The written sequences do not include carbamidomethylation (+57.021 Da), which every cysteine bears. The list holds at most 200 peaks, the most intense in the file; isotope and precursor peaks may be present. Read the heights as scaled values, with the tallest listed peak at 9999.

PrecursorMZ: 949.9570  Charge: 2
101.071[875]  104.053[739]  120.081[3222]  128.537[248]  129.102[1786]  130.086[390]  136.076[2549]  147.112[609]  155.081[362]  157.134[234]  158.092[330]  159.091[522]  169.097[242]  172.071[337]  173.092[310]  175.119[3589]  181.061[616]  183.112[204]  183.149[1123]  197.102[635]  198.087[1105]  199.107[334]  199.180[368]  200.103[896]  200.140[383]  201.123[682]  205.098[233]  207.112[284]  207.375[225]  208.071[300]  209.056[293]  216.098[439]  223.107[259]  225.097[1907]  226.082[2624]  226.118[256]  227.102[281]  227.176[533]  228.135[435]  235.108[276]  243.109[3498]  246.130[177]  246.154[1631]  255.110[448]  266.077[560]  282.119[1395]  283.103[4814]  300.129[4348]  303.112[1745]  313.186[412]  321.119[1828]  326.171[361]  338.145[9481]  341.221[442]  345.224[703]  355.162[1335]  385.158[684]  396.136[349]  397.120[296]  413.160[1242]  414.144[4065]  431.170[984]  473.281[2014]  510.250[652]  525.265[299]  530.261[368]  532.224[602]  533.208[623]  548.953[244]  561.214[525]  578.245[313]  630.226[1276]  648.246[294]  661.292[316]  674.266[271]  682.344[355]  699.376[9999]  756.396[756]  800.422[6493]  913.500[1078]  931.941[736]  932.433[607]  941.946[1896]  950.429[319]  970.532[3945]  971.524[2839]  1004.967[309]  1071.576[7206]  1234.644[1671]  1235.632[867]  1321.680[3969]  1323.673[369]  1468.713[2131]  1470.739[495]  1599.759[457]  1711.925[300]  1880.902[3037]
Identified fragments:
y1 +R	175.119
y2 +A	246.154
y3 +V	345.224
y4 +Q	473.281
y6 +PE	699.376
y7 +T	800.422
y8 +L	913.500
y9 +G	970.532
y10 +T	1071.576
y11 +Y	1234.644
y12 +S	1321.680
y14 +MF	1599.759
b2 +QN	243.109
b3 +G	300.129
b4 +M	431.170
b5 +F	578.245
y1-17	158.092
y6-17	682.344
b2-18	225.097
b2-17	226.082
b3-18	282.119
b3-17	283.103
b4-18	413.160
b4-17	414.144
b5-17	561.214
b6-17	648.246
a1	101.071
int. NG	172.071
int. TP	199.107
int. QV-28	200.140
int. FS-28	207.112
int. PE	227.102
int. QV	228.135
int. FS	235.108
int. NGM	303.112
int. PEQ	355.162
int. PEQVA	525.265
imm(M)	104.053
imm(F)	120.081
imm(Y)	136.076
Best candidate: QNGMFSYTGLTPEQVAR
Certainty: confident
Competing matches: none close
Modified residues: none
Molecular formula: C82H127N23O27S
Calculated monoisotopic mass: 1897.8992 Da
Error: +0.1 ppm
Bonds covered: 14 of 16
Observed mass: 1897.899 Da

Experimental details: For digestion, trypsin was used. Spectra from Q Exactive. Fragments with a clear isotope pattern were recalculated as singly charged ions.